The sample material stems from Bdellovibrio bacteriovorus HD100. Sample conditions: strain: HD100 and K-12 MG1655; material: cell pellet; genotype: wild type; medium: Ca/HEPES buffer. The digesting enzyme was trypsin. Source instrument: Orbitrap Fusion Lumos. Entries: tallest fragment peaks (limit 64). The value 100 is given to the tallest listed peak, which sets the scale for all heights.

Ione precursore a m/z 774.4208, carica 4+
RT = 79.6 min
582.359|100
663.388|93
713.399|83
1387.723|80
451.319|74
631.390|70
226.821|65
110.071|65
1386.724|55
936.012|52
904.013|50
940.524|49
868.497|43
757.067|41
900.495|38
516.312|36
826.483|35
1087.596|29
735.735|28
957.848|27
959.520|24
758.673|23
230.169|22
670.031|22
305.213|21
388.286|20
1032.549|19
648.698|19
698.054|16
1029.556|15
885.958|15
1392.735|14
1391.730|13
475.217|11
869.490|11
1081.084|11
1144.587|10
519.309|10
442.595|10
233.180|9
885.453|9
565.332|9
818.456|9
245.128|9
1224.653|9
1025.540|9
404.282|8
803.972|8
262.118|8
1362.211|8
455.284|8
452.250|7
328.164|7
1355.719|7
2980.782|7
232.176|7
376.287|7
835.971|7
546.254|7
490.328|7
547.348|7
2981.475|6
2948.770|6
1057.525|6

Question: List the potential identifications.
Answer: [TMTpro]-M[Oxidation]LVDNK[TMTpro]PFTEAHFNLMMK[TMTpro]
How sure: 0.99

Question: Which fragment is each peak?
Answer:
mz,ion
110.071,imm. H
245.128,internal PF
262.118,internal FN
305.213,cleaved tag
451.319,y1
452.250,b1
475.217,internal PFTE
546.254,internal PFTEA
547.348,internal NK[TMTpro]
565.332,b2
582.359,y2
663.388,b6++
670.031,b12+++
713.399,y3
757.067,b14+++
826.483,y4
835.971,b9++
885.453,y12++
885.958,y12++ isotope
900.495,b10++
936.012,b11++
940.524,y5
1087.596,y6
1224.653,y7

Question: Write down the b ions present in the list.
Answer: b1, b2, b6, b9, b10, b11, b12 and b14.

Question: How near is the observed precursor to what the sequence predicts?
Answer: m/z calculated: 774.4232. Resulting error: -3.0 ppm.

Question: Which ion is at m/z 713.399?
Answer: m/z 713.399 is identified as y3, representing the last 3 residues (MMK), charge 1+.

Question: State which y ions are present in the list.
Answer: y1, y2, y3, y4, y5, y6, y7 and y12.